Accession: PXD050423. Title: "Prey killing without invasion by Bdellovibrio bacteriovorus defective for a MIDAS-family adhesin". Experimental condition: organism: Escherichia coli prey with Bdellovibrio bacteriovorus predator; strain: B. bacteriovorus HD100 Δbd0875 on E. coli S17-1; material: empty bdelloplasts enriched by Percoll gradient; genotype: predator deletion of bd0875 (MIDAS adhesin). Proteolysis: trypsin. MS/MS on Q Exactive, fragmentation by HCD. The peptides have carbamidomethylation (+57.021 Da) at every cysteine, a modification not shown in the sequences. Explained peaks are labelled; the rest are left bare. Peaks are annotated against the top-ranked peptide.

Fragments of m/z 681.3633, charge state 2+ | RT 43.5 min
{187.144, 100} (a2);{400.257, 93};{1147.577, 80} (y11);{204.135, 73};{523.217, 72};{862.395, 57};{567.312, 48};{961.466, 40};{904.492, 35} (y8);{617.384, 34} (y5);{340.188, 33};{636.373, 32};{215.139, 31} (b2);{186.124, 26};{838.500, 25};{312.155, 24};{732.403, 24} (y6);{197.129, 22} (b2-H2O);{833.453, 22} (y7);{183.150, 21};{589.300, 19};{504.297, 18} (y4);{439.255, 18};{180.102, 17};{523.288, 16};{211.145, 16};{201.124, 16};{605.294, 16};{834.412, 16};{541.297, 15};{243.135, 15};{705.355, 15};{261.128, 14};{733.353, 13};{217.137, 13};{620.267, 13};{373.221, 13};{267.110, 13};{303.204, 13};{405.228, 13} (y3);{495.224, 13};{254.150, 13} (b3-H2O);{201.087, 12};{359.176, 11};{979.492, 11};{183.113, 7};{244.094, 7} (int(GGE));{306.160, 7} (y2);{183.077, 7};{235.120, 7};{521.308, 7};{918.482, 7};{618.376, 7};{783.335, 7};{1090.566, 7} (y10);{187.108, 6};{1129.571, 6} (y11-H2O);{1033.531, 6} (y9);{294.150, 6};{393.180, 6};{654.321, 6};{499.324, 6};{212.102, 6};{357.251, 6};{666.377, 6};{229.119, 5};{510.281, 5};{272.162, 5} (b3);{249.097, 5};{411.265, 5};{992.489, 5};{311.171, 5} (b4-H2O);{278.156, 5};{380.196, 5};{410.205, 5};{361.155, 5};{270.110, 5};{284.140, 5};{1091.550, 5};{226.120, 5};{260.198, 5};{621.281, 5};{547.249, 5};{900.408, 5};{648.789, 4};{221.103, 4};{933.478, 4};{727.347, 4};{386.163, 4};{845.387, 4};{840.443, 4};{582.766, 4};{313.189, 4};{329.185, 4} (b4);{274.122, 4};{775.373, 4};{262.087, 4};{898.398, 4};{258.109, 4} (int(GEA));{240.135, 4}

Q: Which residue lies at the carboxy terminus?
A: It is arginine (R).

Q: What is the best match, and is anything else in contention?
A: TLGGEATDIVVMR
Probability correct: 0.90
Other candidates: none close

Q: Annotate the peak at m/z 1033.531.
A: m/z 1033.531 is labelled y9, which refers to the last 9 residues (EATDIVVMR), charge 1+.